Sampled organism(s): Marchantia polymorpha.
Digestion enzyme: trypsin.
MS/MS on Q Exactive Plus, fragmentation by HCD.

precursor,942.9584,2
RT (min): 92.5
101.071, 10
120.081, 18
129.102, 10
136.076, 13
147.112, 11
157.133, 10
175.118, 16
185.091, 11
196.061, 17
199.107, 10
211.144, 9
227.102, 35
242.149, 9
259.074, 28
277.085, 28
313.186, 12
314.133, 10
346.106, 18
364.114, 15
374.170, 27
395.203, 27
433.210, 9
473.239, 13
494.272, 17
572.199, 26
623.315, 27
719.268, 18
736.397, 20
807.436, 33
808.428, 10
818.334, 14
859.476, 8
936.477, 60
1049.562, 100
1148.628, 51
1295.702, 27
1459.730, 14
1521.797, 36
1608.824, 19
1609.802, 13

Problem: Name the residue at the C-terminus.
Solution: Arginine, written R.

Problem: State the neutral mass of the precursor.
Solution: 1883.902 Da [(m/z − 1.00728) × 2].

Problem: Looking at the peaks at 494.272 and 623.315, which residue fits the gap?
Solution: It works out to 129.043, which fits glutamate (E) (residue mass 129.043).

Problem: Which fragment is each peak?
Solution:
y1: 175.118
y3: 395.203
y4: 494.272
y5: 623.315
y6: 736.397
y7: 807.436
y8: 936.477
y9: 1049.562
y10: 1148.628
y11: 1295.702
y13: 1521.797
y14: 1608.824
b2: 277.085
b3: 364.114
b2-18: 259.074
b3-18: 346.106
b5-18: 572.199
b6-18: 719.268
b7-18: 818.334
internal SP: 185.091
internal PE-28: 199.107
internal PE: 227.102
internal SPE: 314.133
internal PEF: 374.170
internal PEFV: 473.239
immonium F: 120.081
immonium Y: 136.076

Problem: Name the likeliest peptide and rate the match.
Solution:
1) EM[Oxidation]SPEFVIEAIEVGYR - 99%

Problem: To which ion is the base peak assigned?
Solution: The peak at m/z 1049.562 is assigned to y9, which represents the last 9 residues (IEAIEVGYR), charge 1+.

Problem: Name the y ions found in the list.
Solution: y1, y3, y4, y5, y6, y7, y8, y9, y10, y11, y13 and y14.

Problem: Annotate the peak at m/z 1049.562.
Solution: The ion y9 gives the peak at m/z 1049.562; it corresponds to the last 9 residues (IEAIEVGYR), charge 1+.